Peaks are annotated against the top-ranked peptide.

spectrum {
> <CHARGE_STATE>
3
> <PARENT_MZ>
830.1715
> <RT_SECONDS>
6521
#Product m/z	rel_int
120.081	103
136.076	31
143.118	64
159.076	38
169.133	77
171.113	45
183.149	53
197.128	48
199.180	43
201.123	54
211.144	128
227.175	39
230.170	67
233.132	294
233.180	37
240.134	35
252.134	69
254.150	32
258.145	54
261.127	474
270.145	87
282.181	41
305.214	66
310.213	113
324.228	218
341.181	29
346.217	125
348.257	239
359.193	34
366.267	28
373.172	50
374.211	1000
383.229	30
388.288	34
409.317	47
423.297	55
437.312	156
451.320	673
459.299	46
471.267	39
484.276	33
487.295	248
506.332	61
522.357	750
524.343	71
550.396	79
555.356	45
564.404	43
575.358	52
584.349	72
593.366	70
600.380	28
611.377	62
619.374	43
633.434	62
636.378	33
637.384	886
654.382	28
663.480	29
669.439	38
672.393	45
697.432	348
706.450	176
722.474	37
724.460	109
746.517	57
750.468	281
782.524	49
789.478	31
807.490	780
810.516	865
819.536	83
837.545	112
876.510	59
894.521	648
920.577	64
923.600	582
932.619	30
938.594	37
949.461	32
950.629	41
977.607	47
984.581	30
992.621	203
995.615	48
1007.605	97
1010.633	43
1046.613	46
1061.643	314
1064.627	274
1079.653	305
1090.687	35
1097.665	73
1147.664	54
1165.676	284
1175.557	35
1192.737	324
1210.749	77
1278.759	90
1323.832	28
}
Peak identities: b3 374.211; y3 637.384; b7 810.516; y5 807.490; y2 522.357; y1 451.320; y6 894.521; b8 923.600; b2 261.127; b6 697.432; b11-H2O 1192.737; b10-H2O 1079.653; a2 233.132; y9 1165.676; y4 750.468; y8 1064.627; b4 487.295; int ILP 324.228; b9-H2O 992.621; int LILP 437.312; int LP 211.144; a3 346.217; b3-CH4SO 310.213; y7 1007.605; y10 1278.759; b11 1210.749; b10 1097.665; b5 584.349; int PLIIS 524.343; cleaved tag 305.214; int GL-CO 143.118; b6-CH4SO 633.434; int PLIISS 611.377; y6-H2O 876.510; b7-CH4SO 746.517; b4-CH4SO 423.297; y9-H2O 1147.664; int GLS 258.145; int IS 201.123; int LP-CO 183.149; int SGLD 373.172; a7 782.524; b2-CH4SO 197.128; a4 459.299; y8-H2O 1046.613; int GL 171.113; b9 1010.633; int LI-CO 199.180; y3-H2O 619.374; int LI 227.175; int TG 159.076; a6 669.439; int GLS-H2O 240.134; int TGLS 359.193; y5-H2O 789.478; b12 1323.832
Putative IDs:
- M[Oxidation]LILPLIISSLITGLSGLDAK[TMTpro] (very strong)
Modifications: oxidation on M1 and a TMTpro tag on K21
Mass error: +0.2 ppm
Explained intensity: 81%
Bond coverage: 19 of 20

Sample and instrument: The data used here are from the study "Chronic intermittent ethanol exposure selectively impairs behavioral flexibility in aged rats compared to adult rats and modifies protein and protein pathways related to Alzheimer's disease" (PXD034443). The material is from Rattus norvegicus. Sample conditions: material: hippocampus; time: young adult (8 weeks old at start); tmt mix: ethanol gavage and water gavage rats; fraction: 19. Protease used: trypsin. Analysis was carried out on Q Exactive HF.